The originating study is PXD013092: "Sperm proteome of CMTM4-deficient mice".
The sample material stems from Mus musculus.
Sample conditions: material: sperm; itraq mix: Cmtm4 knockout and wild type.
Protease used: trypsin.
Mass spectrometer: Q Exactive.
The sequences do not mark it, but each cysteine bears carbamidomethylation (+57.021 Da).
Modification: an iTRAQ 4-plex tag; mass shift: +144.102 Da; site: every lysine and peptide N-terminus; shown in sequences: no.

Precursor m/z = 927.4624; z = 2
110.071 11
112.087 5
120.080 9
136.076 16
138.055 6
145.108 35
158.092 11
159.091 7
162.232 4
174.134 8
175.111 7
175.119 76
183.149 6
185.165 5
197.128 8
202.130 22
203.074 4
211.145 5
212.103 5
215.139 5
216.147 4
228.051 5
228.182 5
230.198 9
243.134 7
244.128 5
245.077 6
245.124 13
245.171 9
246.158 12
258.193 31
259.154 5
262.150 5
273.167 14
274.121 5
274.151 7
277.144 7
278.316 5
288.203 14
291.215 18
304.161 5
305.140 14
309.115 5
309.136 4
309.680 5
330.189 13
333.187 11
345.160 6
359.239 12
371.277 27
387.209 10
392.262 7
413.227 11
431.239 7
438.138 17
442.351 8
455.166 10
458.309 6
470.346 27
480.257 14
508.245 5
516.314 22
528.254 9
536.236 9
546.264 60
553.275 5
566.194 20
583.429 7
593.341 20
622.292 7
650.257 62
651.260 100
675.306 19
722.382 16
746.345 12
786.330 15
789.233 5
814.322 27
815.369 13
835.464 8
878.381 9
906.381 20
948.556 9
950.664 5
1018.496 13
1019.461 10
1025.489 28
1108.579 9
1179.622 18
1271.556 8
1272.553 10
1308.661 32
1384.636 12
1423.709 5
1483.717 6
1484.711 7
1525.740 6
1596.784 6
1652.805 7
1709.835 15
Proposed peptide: GAGTDEACLIEIFASR, probability 0.99
Formula: C76[13C]3H128N21[15N]O27S
Monoisotopic mass: 1852.9111 Da
Explained intensity: 40%
Cleavages seen: 15 of 15
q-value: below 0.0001
Protein match: Annexin A11 (Anxa11, P97384)
Location: 285-300
Order not fixed by the main ion series: none
Interpreted peaks:
112.09 → immonium R-NH3
120.08 → immonium F
145.11 → tag ion
158.09 → y1-NH3
174.13 → a1
175.12 → y1
202.13 → b1
245.12 → y2-NH3
245.17 → a2
262.15 → y2
273.17 → b2
330.19 → b3
333.19 → y3
345.16 → int ACL
387.21 → int CLI
413.23 → b4-H2O
431.24 → b4
480.26 → y4
528.25 → b5-H2O
546.26 → b5
593.34 → y5
675.31 → b6
722.38 → y6
746.35 → b7
835.46 → y7
878.38 → a8
906.38 → b8
948.56 → y8
1019.46 → b9
1108.58 → y9
1179.62 → y10
1308.66 → y11
1423.71 → y12
1652.81 → y15